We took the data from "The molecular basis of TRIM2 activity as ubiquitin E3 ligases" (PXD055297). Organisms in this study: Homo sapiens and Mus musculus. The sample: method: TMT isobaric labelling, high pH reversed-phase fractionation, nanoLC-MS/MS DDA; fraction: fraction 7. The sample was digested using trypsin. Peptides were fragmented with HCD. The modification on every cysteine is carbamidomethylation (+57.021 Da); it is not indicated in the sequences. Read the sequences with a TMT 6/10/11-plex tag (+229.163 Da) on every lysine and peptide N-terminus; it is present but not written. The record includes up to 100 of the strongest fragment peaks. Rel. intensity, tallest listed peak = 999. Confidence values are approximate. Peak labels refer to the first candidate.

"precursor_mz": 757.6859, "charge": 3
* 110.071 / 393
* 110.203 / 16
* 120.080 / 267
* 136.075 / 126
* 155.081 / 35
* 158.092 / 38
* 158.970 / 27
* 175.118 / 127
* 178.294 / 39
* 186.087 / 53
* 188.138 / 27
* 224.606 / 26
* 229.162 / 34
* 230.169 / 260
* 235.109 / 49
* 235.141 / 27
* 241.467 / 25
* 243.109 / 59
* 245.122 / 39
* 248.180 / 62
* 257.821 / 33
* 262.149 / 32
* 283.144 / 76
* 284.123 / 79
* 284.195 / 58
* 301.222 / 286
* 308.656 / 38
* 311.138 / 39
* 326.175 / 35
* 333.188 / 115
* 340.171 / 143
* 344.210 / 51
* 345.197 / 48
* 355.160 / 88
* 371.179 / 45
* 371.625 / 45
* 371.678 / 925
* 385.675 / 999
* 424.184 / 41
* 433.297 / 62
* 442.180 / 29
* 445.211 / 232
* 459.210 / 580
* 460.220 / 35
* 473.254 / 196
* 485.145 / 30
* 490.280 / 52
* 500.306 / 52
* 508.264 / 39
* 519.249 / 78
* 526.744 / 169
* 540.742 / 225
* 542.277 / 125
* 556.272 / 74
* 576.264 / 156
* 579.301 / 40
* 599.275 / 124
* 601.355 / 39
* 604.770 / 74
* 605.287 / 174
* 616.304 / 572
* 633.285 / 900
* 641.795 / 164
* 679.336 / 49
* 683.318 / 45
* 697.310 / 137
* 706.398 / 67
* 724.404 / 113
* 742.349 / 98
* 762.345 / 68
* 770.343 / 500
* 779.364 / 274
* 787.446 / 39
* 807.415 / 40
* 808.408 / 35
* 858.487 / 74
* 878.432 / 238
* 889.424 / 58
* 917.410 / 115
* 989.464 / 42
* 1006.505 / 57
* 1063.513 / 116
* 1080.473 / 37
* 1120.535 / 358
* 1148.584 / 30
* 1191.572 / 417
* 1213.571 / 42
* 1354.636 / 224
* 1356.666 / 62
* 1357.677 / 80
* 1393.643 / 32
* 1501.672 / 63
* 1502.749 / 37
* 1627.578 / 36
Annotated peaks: {"y1": 175.118, "y2": 262.149, "y3": 333.188, "y5": 519.249, "y6": 616.304, "y6(2+)": 308.656, "y7": 779.364, "y8": 878.432, "y10": 1063.513, "y11": 1120.535, "y12": 1191.572, "y13": 1354.636, "b1": 344.210, "b2": 473.254, "b3": 633.285, "b4": 770.343, "b4(2+)": 385.675, "b5": 917.410, "b5(2+)": 459.210, "b6": 1080.473, "b6(2+)": 540.742, "b7(2+)": 576.264, "b8(2+)": 604.770, "b10(2+)": 697.310, "y1-NH3": 158.092, "y2-NH3": 245.122, "y6-NH3": 599.275, "y7-NH3": 762.345, "y9-NH3": 989.464, "y14-H2O(2+)": 742.349, "a3": 605.287, "PG internal": 155.081, "GQ internal": 186.087, "YA internal": 235.109, "GGQ internal": 243.109, "FY-CO internal": 283.144, "PGE internal": 284.123, "FY internal": 311.138, "PGEA internal": 355.160, "H immonium": 110.071, "F immonium": 120.080, "Y immonium": 136.075, "tag ion": 230.169}
Top hit: NECHFYAGGQVYPGEASR (confidence 99%)
Mods: only the fixed ones; Molecular formula: C96[13C]4H144N27[15N]O31S; Calculated mass: 2270.0378 Da; Precursor error: -0.8 ppm; Explained intensity: 68%; Cleavages seen: 15 of 17; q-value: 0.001; Taxon: Mus musculus; Measured neutral mass: 2270.036 Da; Peptide ends: one end was not made by the enzyme; Order not shown by the fragments: G9-Q10, G14-E15